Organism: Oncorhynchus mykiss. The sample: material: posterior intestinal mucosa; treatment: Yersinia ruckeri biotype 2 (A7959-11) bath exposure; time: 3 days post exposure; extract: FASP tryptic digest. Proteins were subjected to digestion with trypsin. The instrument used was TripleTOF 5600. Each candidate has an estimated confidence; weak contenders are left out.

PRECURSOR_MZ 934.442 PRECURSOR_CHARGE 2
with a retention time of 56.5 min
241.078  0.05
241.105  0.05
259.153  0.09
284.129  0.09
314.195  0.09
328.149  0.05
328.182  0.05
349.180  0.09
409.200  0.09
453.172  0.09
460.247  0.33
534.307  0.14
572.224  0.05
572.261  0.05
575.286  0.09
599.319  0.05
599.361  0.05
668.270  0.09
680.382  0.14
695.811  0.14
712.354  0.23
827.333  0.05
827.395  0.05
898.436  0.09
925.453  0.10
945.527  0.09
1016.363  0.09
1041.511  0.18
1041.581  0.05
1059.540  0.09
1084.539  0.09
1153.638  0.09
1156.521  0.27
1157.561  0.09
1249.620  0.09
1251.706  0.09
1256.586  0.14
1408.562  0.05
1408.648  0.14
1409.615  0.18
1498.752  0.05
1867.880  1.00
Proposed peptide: RGFAFVTFDDHDAVDR [probable]
Peaks accounted for:
  460.247 y4
  575.286 y5
  695.811 b12-H2O 2+
  925.453 prec-H2O 2+
  1041.511 b9
  1156.521 b10
  1408.648 b12